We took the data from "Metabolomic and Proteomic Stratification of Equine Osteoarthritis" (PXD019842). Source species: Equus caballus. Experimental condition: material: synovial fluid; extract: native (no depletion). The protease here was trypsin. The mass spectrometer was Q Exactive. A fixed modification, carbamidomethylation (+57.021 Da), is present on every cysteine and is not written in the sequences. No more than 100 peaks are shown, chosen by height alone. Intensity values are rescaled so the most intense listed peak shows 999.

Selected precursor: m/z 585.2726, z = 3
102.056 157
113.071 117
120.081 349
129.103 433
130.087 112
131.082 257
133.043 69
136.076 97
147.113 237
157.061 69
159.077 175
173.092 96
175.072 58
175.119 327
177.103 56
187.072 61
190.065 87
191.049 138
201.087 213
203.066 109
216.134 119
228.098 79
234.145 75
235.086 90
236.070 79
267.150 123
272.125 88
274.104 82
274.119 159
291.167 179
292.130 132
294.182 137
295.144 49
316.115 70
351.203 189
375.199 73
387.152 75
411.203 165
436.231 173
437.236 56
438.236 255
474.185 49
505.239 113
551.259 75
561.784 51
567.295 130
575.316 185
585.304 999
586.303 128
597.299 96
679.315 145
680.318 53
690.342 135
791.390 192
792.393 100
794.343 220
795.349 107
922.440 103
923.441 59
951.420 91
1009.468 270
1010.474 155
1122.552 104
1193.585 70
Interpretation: ASSDAEALSKDQDFNR (99%)
Modifications: none; Calculated monoisotopic mass: 1752.7915 Da; Precursor mass error: +2.6 ppm; Share of listed intensity explained: 38%; Backbone bonds with an ion: 10 of 15; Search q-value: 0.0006; Protein match: Prothrombin (F2, F7BFJ1); Protein's organism: Equus caballus; Measured neutral mass: 1752.796 Da; Peptide ends: one end was not made by the enzyme
Peak labels:
102.056 → immonium E
120.081 → immonium F
131.082 → a2
159.077 → b2
175.119 → y1
228.098 → b3-H2O
272.125 → AEA internal
274.104 → SDA internal
316.115 → DAE internal
387.152 → DAEA internal
436.231 → y3
437.236 → y3 iso1
505.239 → y8²⁺
551.259 → y4
561.784 → y9²⁺
597.299 → y10²⁺
679.315 → y5
680.318 → y5 iso1
794.343 → y6
795.349 → y6 iso1
922.440 → y7
923.441 → y7 iso1
1009.468 → y8
1010.474 → y8 iso1
1122.552 → y9
1193.585 → y10